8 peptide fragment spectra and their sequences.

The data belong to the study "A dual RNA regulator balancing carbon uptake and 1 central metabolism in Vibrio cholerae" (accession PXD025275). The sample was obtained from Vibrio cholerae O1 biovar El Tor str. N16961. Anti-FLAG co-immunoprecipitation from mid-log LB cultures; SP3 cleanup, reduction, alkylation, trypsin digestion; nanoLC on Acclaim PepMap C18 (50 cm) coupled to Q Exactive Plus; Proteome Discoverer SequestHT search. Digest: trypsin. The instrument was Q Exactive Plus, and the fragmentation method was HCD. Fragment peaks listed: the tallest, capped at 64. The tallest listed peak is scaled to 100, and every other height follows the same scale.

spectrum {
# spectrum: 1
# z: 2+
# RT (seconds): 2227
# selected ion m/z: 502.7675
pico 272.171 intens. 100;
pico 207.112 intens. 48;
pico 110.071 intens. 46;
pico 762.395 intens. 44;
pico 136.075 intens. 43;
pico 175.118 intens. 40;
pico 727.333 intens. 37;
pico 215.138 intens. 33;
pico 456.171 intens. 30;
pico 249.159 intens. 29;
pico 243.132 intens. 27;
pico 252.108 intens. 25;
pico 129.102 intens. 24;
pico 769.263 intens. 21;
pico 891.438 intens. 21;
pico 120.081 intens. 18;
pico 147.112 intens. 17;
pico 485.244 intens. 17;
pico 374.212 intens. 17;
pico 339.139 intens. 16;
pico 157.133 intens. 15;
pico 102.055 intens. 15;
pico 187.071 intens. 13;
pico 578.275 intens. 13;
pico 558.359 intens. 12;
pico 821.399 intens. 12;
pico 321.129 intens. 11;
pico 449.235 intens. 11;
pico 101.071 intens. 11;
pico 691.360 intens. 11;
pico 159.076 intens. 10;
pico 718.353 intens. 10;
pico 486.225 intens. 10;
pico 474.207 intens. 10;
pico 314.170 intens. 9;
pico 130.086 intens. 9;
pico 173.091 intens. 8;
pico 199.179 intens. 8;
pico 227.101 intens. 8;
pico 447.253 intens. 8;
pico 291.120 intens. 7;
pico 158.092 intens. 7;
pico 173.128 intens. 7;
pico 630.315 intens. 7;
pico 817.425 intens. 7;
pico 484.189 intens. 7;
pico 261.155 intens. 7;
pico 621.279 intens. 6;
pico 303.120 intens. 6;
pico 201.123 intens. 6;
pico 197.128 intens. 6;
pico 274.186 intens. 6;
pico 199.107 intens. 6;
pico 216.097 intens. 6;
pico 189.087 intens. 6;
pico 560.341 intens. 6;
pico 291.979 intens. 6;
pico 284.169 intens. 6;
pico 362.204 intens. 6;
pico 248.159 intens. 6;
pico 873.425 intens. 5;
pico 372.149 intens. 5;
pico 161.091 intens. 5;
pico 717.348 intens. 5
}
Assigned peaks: imm E = 102.055 | y1-H2O+ = 129.102 | y1-NH3+ = 130.086 | y1+ = 147.112 | a2+ = 215.138 | b2+ = 243.132 | y2+ = 261.155 | b3+ = 314.170 | y3+ = 362.204 | y4+ = 449.235 | y5+ = 578.275 | y6+ = 691.360 | y7+ = 762.395 | y8-H2O+ = 873.425 | y8+ = 891.438
Peptide call: IEALESTNK [almost certain, 99%]
PTMs: none
Calculated mass: 1003.5186 Da
Protein's organism: Vibrio cholerae

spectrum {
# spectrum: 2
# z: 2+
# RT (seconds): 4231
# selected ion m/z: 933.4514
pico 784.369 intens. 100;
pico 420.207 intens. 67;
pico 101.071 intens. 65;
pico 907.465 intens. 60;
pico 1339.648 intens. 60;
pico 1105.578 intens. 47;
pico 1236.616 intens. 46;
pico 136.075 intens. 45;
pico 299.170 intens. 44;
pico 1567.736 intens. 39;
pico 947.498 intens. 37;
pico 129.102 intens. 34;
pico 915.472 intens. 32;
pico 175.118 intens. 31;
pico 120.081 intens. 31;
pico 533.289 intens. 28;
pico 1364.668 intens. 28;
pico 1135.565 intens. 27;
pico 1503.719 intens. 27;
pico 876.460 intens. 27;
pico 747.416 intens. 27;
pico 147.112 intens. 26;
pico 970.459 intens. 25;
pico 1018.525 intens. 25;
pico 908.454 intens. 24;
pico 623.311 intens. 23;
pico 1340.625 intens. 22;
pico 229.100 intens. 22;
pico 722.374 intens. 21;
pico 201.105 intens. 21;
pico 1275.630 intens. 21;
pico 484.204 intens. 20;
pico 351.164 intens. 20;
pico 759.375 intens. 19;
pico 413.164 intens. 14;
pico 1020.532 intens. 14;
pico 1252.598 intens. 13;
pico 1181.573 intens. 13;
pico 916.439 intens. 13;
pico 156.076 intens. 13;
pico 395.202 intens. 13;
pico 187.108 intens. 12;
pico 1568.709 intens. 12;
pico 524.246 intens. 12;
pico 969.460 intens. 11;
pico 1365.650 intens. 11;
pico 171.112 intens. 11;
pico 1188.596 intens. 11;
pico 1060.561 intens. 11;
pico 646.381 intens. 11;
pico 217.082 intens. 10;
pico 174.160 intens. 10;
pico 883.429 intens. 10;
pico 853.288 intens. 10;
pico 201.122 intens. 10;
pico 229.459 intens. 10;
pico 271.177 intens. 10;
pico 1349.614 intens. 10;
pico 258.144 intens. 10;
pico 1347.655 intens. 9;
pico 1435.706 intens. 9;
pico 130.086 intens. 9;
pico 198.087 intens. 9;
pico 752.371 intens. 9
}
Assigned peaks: imm Q = 101.071 | y1-H2O+ = 129.102 | y1-NH3+ = 130.086 | y1+ = 147.112 | b2+ = 171.112 | internal PM-CO = 201.105 | internal SE = 217.082 | internal PM = 229.100 | y2-H2O+ = 258.144 | a3+ = 271.177 | b3+ = 299.170 | y4+ = 420.207 | y5+ = 533.289 | y6+ = 646.381 | y7+ = 747.416 | y15-CH4SO++ = 752.371 | y15++ = 784.369 | y8+ = 876.460 | y9+ = 947.498 | y10+ = 1018.525 | y11+ = 1105.578 | y12+ = 1252.598 | y13-CH4SO+ = 1275.630 | y13+ = 1339.648 | b15+ = 1503.719 | y15+ = 1567.736
Peptide call: IGQPMSM[Oxidation]SAAETLIGSEK [almost certain, 98%]
PTMs: oxidation on M7
Calculated mass: 1864.8911 Da
Protein's organism: Vibrio cholerae

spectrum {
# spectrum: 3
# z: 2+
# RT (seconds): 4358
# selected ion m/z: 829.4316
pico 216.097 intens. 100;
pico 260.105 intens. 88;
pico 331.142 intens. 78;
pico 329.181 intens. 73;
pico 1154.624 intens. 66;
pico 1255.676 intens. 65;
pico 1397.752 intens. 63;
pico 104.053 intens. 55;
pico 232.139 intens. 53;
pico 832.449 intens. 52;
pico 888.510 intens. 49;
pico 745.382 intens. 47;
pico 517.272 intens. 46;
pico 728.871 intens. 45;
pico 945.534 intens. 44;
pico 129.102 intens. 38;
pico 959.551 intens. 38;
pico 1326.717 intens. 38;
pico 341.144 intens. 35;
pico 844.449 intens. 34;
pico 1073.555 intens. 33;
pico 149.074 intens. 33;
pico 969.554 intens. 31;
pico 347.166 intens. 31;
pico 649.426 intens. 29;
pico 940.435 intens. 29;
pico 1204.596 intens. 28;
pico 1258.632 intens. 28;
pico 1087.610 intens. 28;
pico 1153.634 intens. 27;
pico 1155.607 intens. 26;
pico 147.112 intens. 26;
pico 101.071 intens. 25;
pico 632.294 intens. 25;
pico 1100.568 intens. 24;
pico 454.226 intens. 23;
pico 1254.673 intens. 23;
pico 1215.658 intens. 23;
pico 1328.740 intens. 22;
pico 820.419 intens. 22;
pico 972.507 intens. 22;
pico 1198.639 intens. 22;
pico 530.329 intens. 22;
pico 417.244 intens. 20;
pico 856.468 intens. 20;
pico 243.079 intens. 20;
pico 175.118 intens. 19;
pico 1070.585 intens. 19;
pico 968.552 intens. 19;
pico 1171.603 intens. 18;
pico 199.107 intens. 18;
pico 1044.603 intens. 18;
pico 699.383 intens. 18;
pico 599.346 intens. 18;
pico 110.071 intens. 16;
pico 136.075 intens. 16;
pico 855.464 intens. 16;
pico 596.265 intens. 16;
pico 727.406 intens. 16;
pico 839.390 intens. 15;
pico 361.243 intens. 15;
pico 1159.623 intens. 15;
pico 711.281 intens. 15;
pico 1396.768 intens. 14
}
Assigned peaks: imm Q = 101.071 | y1+ = 175.118 | precursor-H2O++ = 820.419 | y8+ = 832.449 | y9+ = 945.534 | y10+ = 1044.603 | y11+ = 1159.623
Peptide call: AAQNNDVLGDITIASR [highly likely, 90%]
PTMs: none
Calculated mass: 1656.8431 Da
Protein's organism: Vibrio cholerae

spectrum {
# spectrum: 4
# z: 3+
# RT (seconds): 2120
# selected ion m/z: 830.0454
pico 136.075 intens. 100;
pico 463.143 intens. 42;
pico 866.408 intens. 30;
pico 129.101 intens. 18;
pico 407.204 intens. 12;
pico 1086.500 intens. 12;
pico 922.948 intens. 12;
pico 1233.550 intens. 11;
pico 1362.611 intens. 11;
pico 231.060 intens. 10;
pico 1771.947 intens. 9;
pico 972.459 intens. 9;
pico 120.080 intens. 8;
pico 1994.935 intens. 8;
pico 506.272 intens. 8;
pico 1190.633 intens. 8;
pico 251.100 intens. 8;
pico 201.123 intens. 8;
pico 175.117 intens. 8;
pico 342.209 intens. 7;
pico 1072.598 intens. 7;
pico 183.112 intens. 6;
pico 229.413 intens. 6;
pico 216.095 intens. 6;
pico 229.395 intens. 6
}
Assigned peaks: imm F = 120.080 | imm Y = 136.075 | y1+ = 175.117 | internal VT-H2O = 183.112 | internal VT = 201.123 | internal NT = 216.095 | b2+ = 231.060 | internal YS = 251.100 | y3+ = 407.204 | b4-H2O+ = 463.143 | y4+ = 506.272 | y16++ = 866.408 | y17++ = 922.948 | y8+ = 972.459 | y9+ = 1086.500 | y11+ = 1362.611
Peptide call: DDYSYLGAAGLEFNTNHNVTMR [highly likely, 90%]
PTMs: none
Calculated mass: 2487.1125 Da
Protein's organism: Vibrio cholerae

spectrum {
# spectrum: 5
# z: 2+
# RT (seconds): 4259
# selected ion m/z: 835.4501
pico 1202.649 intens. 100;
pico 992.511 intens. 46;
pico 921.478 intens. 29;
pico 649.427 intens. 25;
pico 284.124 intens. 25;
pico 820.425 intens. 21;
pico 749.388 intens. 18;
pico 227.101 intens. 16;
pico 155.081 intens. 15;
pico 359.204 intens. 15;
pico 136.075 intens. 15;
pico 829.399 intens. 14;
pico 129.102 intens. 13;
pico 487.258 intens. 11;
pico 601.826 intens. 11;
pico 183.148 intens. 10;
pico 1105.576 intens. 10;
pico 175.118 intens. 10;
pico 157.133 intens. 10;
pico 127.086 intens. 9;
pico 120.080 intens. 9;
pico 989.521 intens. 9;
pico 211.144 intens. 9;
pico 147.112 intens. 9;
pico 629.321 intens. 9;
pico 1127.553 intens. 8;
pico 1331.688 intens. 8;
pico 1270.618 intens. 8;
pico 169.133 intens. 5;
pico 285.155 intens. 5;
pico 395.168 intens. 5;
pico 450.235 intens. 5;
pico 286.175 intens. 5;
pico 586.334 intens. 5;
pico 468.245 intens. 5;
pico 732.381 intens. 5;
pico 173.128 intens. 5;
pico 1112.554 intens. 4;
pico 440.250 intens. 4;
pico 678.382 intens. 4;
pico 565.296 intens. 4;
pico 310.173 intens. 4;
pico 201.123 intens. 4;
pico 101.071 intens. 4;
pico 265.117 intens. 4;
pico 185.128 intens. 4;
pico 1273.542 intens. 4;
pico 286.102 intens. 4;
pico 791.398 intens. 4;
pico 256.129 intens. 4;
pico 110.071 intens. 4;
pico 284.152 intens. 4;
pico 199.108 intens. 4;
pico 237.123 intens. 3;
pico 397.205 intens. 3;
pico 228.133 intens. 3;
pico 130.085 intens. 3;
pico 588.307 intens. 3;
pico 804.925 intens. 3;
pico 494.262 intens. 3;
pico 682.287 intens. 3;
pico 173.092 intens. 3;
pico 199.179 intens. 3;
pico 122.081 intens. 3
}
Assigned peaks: imm Q = 101.071 | internal GP-CO = 127.086 | imm Y = 136.075 | internal GP = 155.081 | a2+ = 157.133 | internal AT = 173.092 | y1+ = 175.118 | internal PI-CO = 183.148 | b2+ = 185.128 | internal PE-CO = 199.108 | internal PI = 211.144 | internal PE = 227.101 | internal VQ = 228.133 | internal GPE = 284.124 | internal IAT = 286.175 | y3+ = 359.204 | internal LGPE = 397.205 | a5+ = 440.250 | b5-H2O+ = 450.235 | b5+ = 468.245 | y4+ = 487.258 | b6+ = 565.296 | y5+ = 586.334 | y11++ = 601.826 | b7+ = 678.382 | y6+ = 749.388 | y7+ = 820.425 | y8+ = 921.478 | y9+ = 992.511 | y11+ = 1202.649 | y12+ = 1331.688
Peptide call: ALGPEPIATAYVQPSR [almost certain, 99%]
PTMs: none
Calculated mass: 1668.8835 Da
Protein's organism: Vibrio cholerae

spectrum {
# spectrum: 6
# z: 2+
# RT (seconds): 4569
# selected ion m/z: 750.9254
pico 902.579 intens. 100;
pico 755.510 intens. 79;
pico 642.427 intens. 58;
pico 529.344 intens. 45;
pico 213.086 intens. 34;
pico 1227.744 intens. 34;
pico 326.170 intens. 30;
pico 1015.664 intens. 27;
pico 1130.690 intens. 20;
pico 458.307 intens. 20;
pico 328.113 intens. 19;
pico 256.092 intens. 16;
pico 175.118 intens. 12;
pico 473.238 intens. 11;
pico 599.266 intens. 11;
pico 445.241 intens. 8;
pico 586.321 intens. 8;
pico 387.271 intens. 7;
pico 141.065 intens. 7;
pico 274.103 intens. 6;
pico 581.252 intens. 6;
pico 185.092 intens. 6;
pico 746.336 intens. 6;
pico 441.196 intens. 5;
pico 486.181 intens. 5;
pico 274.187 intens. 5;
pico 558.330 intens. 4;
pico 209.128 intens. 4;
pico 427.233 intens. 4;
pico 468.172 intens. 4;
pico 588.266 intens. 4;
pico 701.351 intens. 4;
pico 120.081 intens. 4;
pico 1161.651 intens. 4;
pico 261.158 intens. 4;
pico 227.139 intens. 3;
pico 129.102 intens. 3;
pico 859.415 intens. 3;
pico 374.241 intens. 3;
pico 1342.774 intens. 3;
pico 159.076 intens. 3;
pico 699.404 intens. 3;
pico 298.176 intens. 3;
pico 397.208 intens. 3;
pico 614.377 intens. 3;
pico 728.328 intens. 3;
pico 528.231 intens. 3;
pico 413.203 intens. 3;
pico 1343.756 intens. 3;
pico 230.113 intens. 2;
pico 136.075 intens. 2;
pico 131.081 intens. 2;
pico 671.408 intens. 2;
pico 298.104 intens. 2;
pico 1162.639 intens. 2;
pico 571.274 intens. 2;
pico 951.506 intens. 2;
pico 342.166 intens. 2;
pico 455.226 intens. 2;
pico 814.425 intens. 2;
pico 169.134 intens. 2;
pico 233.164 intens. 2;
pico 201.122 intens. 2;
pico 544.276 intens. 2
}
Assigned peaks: imm F = 120.081 | a2+ = 131.081 | b2-H2O+ = 141.065 | b2+ = 159.076 | y1+ = 175.118 | internal DP-CO = 185.092 | internal DP = 213.086 | internal LF-CO = 233.164 | b3-H2O+ = 256.092 | internal LF = 261.158 | b3+ = 274.103 | y2+ = 274.187 | internal PDL = 326.170 | internal DPD = 328.113 | internal LFL = 374.241 | y3+ = 387.271 | internal DPDL = 441.196 | y4+ = 458.307 | b5-H2O+ = 468.172 | internal PDLF = 473.238 | b5+ = 486.181 | y5+ = 529.344 | a6+ = 571.274 | b6-H2O+ = 581.252 | internal PDLFL = 586.321 | b6+ = 599.266 | y11++ = 614.377 | y6+ = 642.427 | internal PDLFLL = 699.404 | b7-H2O+ = 728.328 | b7+ = 746.336 | y7+ = 755.510 | b8+ = 859.415 | y8+ = 902.579 | y9+ = 1015.664 | y10+ = 1130.690 | y11+ = 1227.744 | y12+ = 1342.774
Peptide call: ASDPDLFLLAALVR [almost certain, 99%]
PTMs: none
Calculated mass: 1499.8348 Da
Protein's organism: Vibrio cholerae

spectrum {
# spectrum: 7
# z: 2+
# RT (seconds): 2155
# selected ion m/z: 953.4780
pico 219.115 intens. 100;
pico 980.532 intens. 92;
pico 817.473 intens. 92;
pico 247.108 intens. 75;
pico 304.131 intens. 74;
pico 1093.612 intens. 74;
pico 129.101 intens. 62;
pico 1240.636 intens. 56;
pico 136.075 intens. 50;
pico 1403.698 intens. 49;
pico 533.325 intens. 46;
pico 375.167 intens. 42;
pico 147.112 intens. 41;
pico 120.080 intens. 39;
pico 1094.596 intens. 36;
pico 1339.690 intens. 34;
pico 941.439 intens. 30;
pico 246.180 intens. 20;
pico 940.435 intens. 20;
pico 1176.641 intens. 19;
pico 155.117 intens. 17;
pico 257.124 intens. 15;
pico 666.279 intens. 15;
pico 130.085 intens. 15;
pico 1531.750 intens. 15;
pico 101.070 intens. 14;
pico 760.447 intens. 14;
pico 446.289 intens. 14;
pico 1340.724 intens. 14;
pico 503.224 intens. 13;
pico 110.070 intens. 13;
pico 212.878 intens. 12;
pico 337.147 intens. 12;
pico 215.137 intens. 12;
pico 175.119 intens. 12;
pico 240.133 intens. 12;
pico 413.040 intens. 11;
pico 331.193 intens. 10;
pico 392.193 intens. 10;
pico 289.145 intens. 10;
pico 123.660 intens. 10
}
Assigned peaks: imm Q = 101.070 | y1-H2O+ = 129.101 | y1-NH3+ = 130.085 | imm Y = 136.075 | y1+ = 147.112 | a2+ = 219.115 | b3-CH4SO+ = 240.133 | y2+ = 246.180 | b2+ = 247.108 | internal GAQ = 257.124 | b3+ = 304.131 | b4+ = 375.167 | y4+ = 446.289 | b5+ = 503.224 | y5+ = 533.325 | b6+ = 666.279 | y7+ = 760.447 | y8+ = 817.473 | y9+ = 980.532 | y10+ = 1093.612 | y11+ = 1240.636 | y12+ = 1403.698 | y13+ = 1531.750
Peptide call: M[Oxidation]VGAQYM[Oxidation]LYGNLSSIVK [almost certain, 99%]
PTMs: oxidation on M1 and oxidation on M7
Calculated mass: 1904.9376 Da
Protein's organism: Vibrio cholerae

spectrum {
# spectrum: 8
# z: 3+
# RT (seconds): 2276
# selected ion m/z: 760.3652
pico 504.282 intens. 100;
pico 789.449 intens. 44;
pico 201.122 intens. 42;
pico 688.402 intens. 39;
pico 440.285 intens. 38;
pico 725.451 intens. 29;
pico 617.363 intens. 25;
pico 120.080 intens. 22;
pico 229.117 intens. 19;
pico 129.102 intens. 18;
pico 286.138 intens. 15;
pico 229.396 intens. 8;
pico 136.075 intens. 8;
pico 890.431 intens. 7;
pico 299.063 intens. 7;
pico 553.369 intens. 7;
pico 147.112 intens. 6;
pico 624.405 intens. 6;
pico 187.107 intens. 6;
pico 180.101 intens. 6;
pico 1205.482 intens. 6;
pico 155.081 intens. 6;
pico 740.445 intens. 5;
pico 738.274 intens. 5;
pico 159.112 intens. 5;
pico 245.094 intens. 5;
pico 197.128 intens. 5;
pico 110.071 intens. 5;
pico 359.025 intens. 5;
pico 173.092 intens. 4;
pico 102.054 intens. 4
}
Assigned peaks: imm E = 102.054 | imm F = 120.080 | y1-H2O+ = 129.102 | y1+ = 147.112 | internal TA-H2O = 155.081 | internal TA = 173.092 | a2+ = 201.122 | b2+ = 229.117 | internal PM[Oxidation] = 245.094 | b3+ = 286.138 | y4-CH4SO+ = 440.285 | y4+ = 504.282 | y5-CH4SO+ = 553.369 | y5+ = 617.363 | y6-CH4SO+ = 624.405 | y6+ = 688.402 | y7-CH4SO+ = 725.451 | y7+ = 789.449
Peptide call: DLGFNNTQEADDGLTALPM[Oxidation]LK [highly likely, 90%]
PTMs: oxidation on M19
Calculated mass: 2278.0787 Da
Protein's organism: Vibrio cholerae